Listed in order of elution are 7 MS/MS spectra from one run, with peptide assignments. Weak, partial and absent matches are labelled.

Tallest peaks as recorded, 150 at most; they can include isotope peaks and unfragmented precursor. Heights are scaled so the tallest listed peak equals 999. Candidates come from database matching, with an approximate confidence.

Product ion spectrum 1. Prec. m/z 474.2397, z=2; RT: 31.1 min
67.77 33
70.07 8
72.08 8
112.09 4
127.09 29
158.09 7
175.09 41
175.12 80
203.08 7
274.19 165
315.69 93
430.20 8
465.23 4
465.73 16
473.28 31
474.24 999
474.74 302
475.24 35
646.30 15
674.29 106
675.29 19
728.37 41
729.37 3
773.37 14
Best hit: AMDRAEVR (medium)
Fragment annotation:
immonium V: 72.08
immonium R-NH3: 112.09
y1-NH3: 158.09
a2: 175.09
y1: 175.12
b2: 203.08
y2: 274.19
y5²⁺: 315.69
y7-NH3²⁺: 430.20
precursor-H2O²⁺: 465.23
precursor-NH3²⁺: 465.73
precursor²⁺: 474.24
precursor²⁺ 13C: 474.74
a6: 646.30
b6: 674.29
b6 13C: 675.29
y6-NH3: 728.37
y6-NH3 13C: 729.37
b7: 773.37

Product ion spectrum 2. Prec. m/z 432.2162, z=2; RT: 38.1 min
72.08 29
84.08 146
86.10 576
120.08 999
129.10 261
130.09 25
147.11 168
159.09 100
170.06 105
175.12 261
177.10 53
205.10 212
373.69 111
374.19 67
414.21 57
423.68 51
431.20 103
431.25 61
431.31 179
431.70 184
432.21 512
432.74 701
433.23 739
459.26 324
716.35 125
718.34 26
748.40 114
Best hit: FGAEPGASK (fairly high)
Fragment annotation:
immonium K-NH3: 84.08
immonium F: 120.08
y1-H2O: 129.10
y1-NH3: 130.09
y1: 147.11
a2: 177.10
b2: 205.10
precursor²⁺: 432.21
y5: 459.26
y8: 716.35

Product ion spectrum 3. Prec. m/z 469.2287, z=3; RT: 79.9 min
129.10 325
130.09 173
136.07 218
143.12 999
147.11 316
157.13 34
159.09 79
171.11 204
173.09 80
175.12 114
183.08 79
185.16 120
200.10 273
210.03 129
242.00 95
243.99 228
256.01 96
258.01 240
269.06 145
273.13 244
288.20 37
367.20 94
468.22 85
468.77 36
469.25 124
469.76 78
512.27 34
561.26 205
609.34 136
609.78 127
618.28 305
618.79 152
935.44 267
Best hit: AVNWSDDRDSIK (fairly high)
Fragment annotation:
y1-H2O: 129.10
y1-NH3: 130.09
a2: 143.12
y1: 147.11
immonium W: 159.09
b2: 171.11
y6²⁺: 367.20
y9²⁺: 561.26
y10-NH3²⁺: 609.78
y10²⁺: 618.28
y10²⁺ 13C: 618.79
y8: 935.44

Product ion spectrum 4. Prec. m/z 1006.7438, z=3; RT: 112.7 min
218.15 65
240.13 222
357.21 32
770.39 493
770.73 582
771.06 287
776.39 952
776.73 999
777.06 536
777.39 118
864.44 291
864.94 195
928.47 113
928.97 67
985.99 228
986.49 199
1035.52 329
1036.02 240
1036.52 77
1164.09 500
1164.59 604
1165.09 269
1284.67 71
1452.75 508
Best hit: unidentified

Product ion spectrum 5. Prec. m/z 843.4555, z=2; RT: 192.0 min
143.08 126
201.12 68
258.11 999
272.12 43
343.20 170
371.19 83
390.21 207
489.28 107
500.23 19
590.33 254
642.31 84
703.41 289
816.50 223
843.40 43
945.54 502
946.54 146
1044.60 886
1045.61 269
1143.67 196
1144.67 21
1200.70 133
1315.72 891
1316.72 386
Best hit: EAGIDRPSQVTMLLR (medium)
Fragment annotation:
internal VT: 201.12
b3: 258.11
a4: 343.20
b4: 371.19
y9: 1044.60
y9 13C: 1045.61
y10: 1200.70
y11: 1315.72
y11 13C: 1316.72

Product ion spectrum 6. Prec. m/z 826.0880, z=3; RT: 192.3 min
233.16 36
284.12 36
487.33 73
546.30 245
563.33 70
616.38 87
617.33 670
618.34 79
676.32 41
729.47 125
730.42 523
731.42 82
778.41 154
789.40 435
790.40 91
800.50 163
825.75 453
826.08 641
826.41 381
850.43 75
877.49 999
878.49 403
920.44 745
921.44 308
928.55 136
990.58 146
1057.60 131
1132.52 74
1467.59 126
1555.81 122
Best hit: RWDFALMPDASQEQALEALRK via the M+1 peak (fairly high)
Fragment annotation:
internal PDA: 284.12
y4: 487.33
y5: 616.38
b5: 676.32
y6: 729.47
y14²⁺: 778.41
b6: 789.40
b6 13C: 790.40
y7: 800.50
precursor³⁺: 825.75
precursor³⁺ 13C: 826.08
precursor³⁺ 13C2: 826.41
b7: 920.44
b7 13C: 921.44
y8: 928.55
y9: 1057.60
b9: 1132.52
y14: 1555.81

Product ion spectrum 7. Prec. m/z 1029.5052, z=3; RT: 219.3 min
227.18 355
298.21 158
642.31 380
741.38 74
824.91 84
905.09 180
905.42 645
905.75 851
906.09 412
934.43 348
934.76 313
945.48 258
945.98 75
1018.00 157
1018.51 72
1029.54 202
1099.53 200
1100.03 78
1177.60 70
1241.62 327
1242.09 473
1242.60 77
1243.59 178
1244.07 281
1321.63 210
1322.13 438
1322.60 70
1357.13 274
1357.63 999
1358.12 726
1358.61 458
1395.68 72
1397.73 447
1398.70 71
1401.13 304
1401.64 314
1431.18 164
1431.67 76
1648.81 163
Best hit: LLAFC[Carbamidomethyl]SNDYLGLANHPEVIAAWQAGAER (fairly high)
Fragment annotation:
b2: 227.18
b3: 298.21
y12-NH3²⁺: 642.31
y15²⁺: 824.91
y18²⁺: 945.48
y23²⁺: 1241.62
y24²⁺: 1321.63
y24²⁺ 13C: 1322.13
y13: 1397.73
y15: 1648.81

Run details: The material is from Pseudomonas putida KT2440. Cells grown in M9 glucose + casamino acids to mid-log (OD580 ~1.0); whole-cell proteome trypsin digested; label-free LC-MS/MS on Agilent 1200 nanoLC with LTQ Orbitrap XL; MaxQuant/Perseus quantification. Sample conditions: strain: PaW85 (KT2440 isogenic); material: whole cells; genotype: truA deletion; medium: M9 glucose + casamino acids; time: mid-log phase. enzyme=trypsin. Data were collected on LTQ Orbitrap XL.